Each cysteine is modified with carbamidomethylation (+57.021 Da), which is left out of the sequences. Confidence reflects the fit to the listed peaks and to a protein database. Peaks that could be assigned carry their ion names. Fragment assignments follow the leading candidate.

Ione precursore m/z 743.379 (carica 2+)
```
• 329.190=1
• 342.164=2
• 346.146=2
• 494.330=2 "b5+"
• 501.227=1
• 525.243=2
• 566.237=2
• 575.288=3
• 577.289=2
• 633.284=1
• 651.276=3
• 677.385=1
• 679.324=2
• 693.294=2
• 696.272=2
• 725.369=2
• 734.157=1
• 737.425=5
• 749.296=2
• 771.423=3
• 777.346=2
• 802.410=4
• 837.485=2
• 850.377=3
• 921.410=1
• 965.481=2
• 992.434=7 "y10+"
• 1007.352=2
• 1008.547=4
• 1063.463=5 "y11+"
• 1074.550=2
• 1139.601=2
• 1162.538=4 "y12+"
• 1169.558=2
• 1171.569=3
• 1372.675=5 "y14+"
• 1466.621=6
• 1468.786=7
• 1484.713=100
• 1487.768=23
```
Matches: {"IPLVAAADSFPDGGR": "90%"}
Formula: C66H104N18O21 | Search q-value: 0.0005 | Protein's organism: Periconia digitata

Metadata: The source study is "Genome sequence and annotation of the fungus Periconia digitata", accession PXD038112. In terms of species, the sample is from Periconia digitata. Recorded for this sample: strain: Y3 (CNCM I-4278); material: mycelium. The digest was prepared with trypsin. MS instrument: timsTOF Pro.